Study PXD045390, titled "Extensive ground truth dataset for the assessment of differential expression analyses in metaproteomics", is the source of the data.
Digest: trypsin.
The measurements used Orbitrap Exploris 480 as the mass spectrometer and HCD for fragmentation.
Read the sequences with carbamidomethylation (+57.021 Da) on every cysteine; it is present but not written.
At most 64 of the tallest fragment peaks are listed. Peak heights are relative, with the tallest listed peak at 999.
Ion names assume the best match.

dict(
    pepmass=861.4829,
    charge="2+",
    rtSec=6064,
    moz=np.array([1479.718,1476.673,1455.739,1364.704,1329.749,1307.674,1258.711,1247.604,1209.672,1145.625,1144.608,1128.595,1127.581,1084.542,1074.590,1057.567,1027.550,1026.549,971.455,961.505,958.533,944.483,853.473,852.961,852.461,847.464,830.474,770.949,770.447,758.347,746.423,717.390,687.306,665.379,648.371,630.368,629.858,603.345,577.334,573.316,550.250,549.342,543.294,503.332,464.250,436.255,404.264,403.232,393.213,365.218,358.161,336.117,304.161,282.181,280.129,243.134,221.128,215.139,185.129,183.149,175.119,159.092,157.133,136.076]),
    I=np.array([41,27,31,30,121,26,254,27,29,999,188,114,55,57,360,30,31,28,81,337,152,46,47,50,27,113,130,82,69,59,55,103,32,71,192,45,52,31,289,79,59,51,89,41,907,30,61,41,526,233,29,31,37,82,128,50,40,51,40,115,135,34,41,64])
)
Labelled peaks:
| m/z | ion |
|---|---|
| 175.119 | y1 |
| 404.264 | y3 |
| 503.332 | y4 |
| 847.464 | y7 |
| 961.505 | y8 |
| 1074.590 | y9 |
| 1145.625 | y10 |
| 573.316 | y10²⁺ |
| 1258.711 | y11 |
| 629.858 | y11²⁺ |
| 1329.749 | y12 |
| 665.379 | y12²⁺ |
| 770.447 | y14²⁺ |
| 280.129 | b3 |
| 393.213 | b4 |
| 464.250 | b5 |
| 577.334 | b6 |
| 648.371 | b7 |
| 944.483 | y8-NH3 |
| 1057.567 | y9-NH3 |
| 1128.595 | y10-NH3 |
| 958.533 | b10-H2O |
| 365.218 | a4 |
| 436.255 | a5 |
| 549.342 | a6 |
| 852.961 | precursor-NH3²⁺ |
| 157.133 | int. IA-CO |
| 185.129 | int. IA |
| 282.181 | int. API |
| 770.949 | y14²⁺ 13C |
Candidates:
1. [Gln->pyro-Glu]-QAPIAIALNTNEVTKR: very high
Formula: C75H128N22O24
Intensity explained: 76%
Observed mass: 1720.951 Da
Probable second peptide in the scan: LEDGYWQLNTVVER, 2+, precursor 861.43. Ions: b2 243.134, y2 304.161, b3 358.161, y3 403.232, y5 603.345, y6 717.390, y7 830.474, y9 1144.608, y10 1307.674, y11 1364.704, y12 1479.718